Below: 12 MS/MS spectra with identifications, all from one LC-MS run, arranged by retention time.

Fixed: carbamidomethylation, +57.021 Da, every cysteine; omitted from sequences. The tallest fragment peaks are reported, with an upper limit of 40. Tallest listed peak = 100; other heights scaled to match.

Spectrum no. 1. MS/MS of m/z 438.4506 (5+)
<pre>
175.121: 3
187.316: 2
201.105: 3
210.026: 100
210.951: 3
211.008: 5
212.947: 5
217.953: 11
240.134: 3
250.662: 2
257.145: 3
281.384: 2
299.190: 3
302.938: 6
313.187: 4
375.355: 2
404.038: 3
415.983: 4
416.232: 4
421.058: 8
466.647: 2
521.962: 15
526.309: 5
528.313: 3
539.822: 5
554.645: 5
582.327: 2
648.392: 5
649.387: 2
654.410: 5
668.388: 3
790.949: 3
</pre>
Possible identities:
1. AKKEAPPMEKPEVVKTHLR	90%
Mass error: -1.4 ppm; Intensity explained: 19%; Bond coverage: 7 of 18; Species: Homo sapiens
Fragment assignments:
  175.121 y1
  313.187 b6++
  521.962 y13+++
  526.309 y4
  528.313 b5
  539.822 y9++
  654.410 y5
  668.388 y11++

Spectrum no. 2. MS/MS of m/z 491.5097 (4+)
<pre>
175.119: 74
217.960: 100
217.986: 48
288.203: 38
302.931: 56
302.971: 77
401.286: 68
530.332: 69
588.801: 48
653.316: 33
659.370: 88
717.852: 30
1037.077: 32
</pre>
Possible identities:
1. KGPHCERPLTQEELLR	90%
Mass error: -0.4 ppm; Intensity explained: 51%; Bond coverage: 6 of 15; Species: Homo sapiens
Fragment assignments:
  175.119 y1
  288.203 y2
  401.286 y3
  530.332 y4
  588.801 b10++
  659.370 y5

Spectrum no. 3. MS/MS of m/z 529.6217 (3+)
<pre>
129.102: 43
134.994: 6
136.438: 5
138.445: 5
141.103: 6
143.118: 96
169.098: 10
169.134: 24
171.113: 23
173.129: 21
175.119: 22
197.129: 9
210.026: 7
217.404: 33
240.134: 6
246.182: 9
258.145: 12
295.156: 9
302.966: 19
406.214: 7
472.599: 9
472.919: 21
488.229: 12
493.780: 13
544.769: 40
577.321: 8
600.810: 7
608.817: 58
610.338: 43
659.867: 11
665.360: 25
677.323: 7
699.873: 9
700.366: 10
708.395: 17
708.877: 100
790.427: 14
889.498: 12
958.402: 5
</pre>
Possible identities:
1. GISIKLQEEERER	99%
Mass error: +0.6 ppm; Intensity explained: 56%; Bond coverage: 7 of 12; Species: Homo sapiens
Fragment assignments:
  143.118 a2
  171.113 b2
  175.119 y1
  240.134 b3-H2O
  258.145 b3
  295.156 y4++
  472.919 y11+++
  488.229 y7++
  544.769 y8++
  608.817 y9++
  665.360 y10++
  699.873 y11-H2O++
  700.366 y11-NH3++
  708.877 y11++

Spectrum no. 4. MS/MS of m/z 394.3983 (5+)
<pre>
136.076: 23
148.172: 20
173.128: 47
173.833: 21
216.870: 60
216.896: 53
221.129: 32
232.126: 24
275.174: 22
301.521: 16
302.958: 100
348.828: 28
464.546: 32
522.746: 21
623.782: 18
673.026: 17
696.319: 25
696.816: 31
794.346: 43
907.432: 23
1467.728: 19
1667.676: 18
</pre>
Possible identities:
1. TFKTVFAEHISDECKR	90%
Mass error: -1.0 ppm; Intensity explained: 38%; Bond coverage: 5 of 15; Species: Homo sapiens
Fragment assignments:
  221.129 a2
  232.126 y3++
  348.828 y8+++
  464.546 y11+++
  522.746 y8++
  696.319 y11++
  696.816 y11++ isotope
  794.346 y6
  907.432 y7

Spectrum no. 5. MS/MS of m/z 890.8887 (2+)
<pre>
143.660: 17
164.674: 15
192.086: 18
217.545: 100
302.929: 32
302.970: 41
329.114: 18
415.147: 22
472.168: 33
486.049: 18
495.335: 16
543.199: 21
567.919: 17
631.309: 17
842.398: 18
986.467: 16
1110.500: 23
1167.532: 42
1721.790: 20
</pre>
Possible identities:
1. (+42.01)-ADDAGAAGGPGGPGGPGMGNR	90%
Mass error: +1.9 ppm; Intensity explained: 35%; Bond coverage: 7 of 20; Species: Homo sapiens
Fragment assignments:
  415.147 b4
  472.168 b5
  543.199 b6
  631.309 y6
  842.398 y9
  1110.500 y13
  1167.532 y14

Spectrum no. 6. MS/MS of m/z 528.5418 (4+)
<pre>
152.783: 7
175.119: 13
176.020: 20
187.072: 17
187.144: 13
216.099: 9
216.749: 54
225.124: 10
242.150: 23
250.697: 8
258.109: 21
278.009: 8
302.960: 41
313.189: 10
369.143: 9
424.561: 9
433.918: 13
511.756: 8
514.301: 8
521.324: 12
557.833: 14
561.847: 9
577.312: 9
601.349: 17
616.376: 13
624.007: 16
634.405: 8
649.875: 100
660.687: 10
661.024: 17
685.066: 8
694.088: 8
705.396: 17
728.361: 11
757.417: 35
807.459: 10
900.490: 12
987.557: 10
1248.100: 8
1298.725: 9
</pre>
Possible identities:
1. IQAGEVSQPSKEQLEKLAR	90%
Mass error: -0.1 ppm; Intensity explained: 48%; Bond coverage: 8 of 18; Species: Homo sapiens
Fragment assignments:
  175.119 y1
  187.072 internal GE
  216.099 internal SQ
  225.124 b2-NH3
  242.150 b2
  258.109 internal EQ
  313.189 b3
  557.833 y9++
  601.349 y10++
  616.376 y5
  624.007 y17+++
  649.875 y11++
  705.396 y12-NH3++
  757.417 y13++

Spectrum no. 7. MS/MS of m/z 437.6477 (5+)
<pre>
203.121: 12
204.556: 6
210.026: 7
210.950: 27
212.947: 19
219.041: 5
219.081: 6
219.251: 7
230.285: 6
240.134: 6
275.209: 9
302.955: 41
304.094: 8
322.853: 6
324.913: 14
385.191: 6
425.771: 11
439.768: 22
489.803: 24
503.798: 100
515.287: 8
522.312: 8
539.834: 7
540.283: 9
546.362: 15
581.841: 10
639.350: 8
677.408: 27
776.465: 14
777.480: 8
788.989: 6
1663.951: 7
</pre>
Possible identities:
1. GRLNRLPAAGVGDMVMATVKK	90%
Mass error: -0.4 ppm; Intensity explained: 49%; Bond coverage: 9 of 20; Species: Homo sapiens
Fragment assignments:
  240.134 internal PAA
  275.209 y2
  304.094 internal GDM
  439.768 b8++
  503.798 b10++
  540.283 y10++
  546.362 y5
  581.841 b12++
  639.350 b13++
  677.408 y6
  776.465 y7

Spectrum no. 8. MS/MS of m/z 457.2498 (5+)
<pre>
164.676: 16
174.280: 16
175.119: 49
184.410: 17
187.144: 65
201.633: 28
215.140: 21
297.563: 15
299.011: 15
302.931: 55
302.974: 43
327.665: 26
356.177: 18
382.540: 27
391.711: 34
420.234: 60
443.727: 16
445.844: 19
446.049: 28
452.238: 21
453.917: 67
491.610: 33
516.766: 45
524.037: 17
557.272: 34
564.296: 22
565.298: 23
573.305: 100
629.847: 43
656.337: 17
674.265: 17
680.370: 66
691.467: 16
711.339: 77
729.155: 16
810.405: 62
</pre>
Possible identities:
1. GPVREGDVLTLLESEREARR	90%
Mass error: -0.5 ppm; Intensity explained: 70%; Bond coverage: 10 of 19; Species: Homo sapiens
Fragment assignments:
  175.119 y1
  187.144 internal LT-CO
  201.633 y3++
  215.140 internal LT
  356.177 b7++
  382.540 y9+++
  420.234 y10+++
  443.727 y7-NH3++
  445.844 y19^5
  446.049 y19^5 isotope
  452.238 y7++
  453.917 y11+++
  491.610 y12+++
  516.766 y8++
  564.296 y9-H2O++
  573.305 y9++
  629.847 y10++
  680.370 y11++
  711.339 b7
  810.405 b8

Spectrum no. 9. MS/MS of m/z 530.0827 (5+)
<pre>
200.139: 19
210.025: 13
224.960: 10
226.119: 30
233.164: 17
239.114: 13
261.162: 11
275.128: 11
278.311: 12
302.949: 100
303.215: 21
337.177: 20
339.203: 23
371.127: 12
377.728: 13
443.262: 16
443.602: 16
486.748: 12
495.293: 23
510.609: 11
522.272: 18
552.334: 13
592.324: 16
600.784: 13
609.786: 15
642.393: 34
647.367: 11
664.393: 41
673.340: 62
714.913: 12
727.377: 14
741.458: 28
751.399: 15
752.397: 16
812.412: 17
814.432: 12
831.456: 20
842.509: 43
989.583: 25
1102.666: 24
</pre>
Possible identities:
1. KKIEEAMDGSETPQLFTVLPEKR	90%
Mass error: +1.4 ppm; Intensity explained: 39%; Bond coverage: 8 of 22; Species: Homo sapiens
Fragment assignments:
  303.215 y2
  339.203 internal PQL
  443.262 y11+++
  495.293 y8++
  600.784 b11-H2O++
  609.786 b11++
  642.393 y5
  664.393 y11++
  714.913 y12++
  741.458 y6
  814.432 y14-NH3++
  842.509 y7
  989.583 y8
  1102.666 y9

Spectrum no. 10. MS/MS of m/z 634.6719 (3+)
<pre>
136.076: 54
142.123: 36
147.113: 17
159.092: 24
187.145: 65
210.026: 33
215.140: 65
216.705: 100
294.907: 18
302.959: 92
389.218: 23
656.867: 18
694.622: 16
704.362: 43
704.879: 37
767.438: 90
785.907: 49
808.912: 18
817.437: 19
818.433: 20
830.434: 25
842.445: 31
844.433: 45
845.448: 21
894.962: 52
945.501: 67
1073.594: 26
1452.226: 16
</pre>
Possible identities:
1. LTADELWKGALAETGAGAK	90%
Mass error: +2.3 ppm; Intensity explained: 39%; Bond coverage: 8 of 18; Species: Homo sapiens
Fragment assignments:
  147.113 y1
  159.092 immonium W
  187.145 a2
  215.140 b2
  704.362 y8
  808.912 y16++
  817.437 y9
  844.433 y17++
  894.962 y18++
  945.501 y11
  1073.594 y12

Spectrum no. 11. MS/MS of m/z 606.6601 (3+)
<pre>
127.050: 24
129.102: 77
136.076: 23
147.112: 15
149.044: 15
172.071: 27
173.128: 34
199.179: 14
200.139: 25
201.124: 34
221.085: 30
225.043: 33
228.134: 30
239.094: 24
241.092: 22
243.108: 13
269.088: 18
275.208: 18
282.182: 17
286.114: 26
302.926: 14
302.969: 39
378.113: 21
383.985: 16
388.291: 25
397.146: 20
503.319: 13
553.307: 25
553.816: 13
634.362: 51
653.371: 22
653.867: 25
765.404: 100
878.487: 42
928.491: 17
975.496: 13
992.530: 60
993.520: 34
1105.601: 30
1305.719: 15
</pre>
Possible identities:
1. GGGNQVSLLNIMMDLKK	99%
Mass error: +2.5 ppm; Intensity explained: 70%; Bond coverage: 12 of 16
Fragment assignments:
  129.102 y1-H2O
  147.112 y1
  172.071 b3
  173.128 internal SL-CO
  200.139 internal QV-CO
  201.124 internal SL
  228.134 internal QV
  243.108 internal NQ
  269.088 b4-NH3
  275.208 y2
  286.114 b4
  378.113 internal MMD
  388.291 y3
  397.146 b5-NH3
  503.319 y4
  553.307 y9++
  634.362 y5
  653.371 y11++
  653.867 y11++ isotope
  765.404 y6
  878.487 y7
  975.496 y8-NH3
  992.530 y8
  1105.601 y9
  1305.719 y11

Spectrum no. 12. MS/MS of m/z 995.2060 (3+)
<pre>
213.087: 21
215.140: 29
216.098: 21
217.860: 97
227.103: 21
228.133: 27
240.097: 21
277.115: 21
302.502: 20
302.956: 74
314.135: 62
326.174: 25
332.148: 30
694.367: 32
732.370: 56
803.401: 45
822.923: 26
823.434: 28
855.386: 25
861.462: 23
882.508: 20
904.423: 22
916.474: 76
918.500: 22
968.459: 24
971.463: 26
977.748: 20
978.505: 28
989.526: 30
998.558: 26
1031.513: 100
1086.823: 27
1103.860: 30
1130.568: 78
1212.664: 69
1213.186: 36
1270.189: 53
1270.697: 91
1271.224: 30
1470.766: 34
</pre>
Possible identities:
1. ETTIDGEELVKIGKLNLVDLAGSENIGR	90%
Mass error: +3.0 ppm; Intensity explained: 55%; Bond coverage: 9 of 27; Species: Homo sapiens
Fragment assignments:
  213.087 b2-H2O
  215.140 internal TI
  216.098 internal AGS
  228.133 internal LN
  314.135 b3-H2O
  332.148 b3
  732.370 y7
  803.401 y8
  916.474 y9
  918.500 b17-H2O++
  989.526 precursor-NH3+++
  1031.513 y10
  1130.568 y11
  1212.664 y23++
  1270.189 y24++
  1270.697 y24++ isotope
  1470.766 y14

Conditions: Organism(s): Homo sapiens. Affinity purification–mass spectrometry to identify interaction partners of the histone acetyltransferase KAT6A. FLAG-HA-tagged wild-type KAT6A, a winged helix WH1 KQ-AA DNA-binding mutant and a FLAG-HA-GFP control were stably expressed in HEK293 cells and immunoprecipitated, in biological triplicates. Conditions of this sample: strain: HEK293; material: cells; extract: FLAG immunoprecipitation. The digestion used trypsin. Peptides were fragmented with HCD and the spectra were recorded on Q Exactive HF.